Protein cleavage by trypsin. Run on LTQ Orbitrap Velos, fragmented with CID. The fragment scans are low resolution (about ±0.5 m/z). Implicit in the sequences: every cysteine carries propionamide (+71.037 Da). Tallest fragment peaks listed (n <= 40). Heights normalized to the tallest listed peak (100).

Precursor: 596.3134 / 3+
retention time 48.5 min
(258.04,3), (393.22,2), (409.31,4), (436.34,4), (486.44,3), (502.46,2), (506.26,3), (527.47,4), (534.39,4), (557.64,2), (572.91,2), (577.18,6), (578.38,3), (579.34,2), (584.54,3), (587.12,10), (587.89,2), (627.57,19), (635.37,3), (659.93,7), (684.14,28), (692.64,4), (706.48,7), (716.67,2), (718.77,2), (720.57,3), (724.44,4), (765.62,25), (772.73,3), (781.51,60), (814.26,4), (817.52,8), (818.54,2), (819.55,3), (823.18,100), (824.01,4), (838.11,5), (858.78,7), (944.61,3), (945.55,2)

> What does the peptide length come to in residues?
16 residues in total.

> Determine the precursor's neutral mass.
It comes to 1785.918 Da, via (m/z − 1.00728) × 3.

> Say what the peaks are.
y_4 at 506.26; y_6 +LT at 720.57; y_7 +P at 817.52; y_9++ +HV at 527.47; y_11++ +TV at 627.57; y_12++ +I at 684.14; y_13++ +Y at 765.62; y_14++ +D at 823.18; y_15++ +A at 858.78; b_3 +AAD at 258.04; b_6 +YIT at 635.37; b_8++ +VH at 436.34; y_7 M+1 at 818.54

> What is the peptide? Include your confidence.
AADYITVHVPLTEETK [0.99]

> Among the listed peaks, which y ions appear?
y4, y6, y7, y9, y11, y12, y13, y14 and y15.

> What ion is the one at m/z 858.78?
m/z 858.78 is due to y_15++, that is, the last 15 residues (ADYITVHVPLTEETK), charge 2+.

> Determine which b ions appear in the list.
b3, b6 and b8.